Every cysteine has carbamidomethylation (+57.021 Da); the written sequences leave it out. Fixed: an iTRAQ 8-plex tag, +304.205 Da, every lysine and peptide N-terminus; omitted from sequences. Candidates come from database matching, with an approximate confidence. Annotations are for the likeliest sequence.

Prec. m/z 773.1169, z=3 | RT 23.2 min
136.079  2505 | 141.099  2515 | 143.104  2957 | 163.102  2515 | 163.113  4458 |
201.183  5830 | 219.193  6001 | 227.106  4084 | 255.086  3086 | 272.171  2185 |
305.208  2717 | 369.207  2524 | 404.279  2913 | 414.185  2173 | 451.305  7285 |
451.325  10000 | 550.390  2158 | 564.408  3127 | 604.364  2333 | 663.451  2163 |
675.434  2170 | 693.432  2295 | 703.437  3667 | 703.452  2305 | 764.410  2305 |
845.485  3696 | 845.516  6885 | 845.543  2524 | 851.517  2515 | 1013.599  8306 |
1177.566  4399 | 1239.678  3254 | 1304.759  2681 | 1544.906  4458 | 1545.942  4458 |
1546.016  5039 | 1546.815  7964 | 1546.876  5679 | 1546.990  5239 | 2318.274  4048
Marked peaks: 404.28 b1 | 451.33 y1 | 564.41 y2 | 604.36 b3 | 675.43 y3-H2O | 693.43 y3 | 703.44 b4 | 845.52 b6 | 851.52 y5 | 1013.60 b8 | 1239.68 b10 | 1304.76 y9
Proposed sequence: VEAVAAPAPEINSAEIK (confident)
Calculated mass: 2316.3150 Da
Error: +6.0 ppm
Organism: Arachis hypogaea
Residues the ladder does not order: E2-A3, P7-A8, P9-E10, I11-N12, S13-A14

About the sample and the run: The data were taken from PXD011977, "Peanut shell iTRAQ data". The sample derives from Arachis hypogaea. The sample: run type: fraction series; material: shell; extract: high-pH reversed-phase peptide fraction; itraq channels: mixed treatment conditions. Enzyme used for proteolysis: trypsin. Instrument: TripleTOF 5600.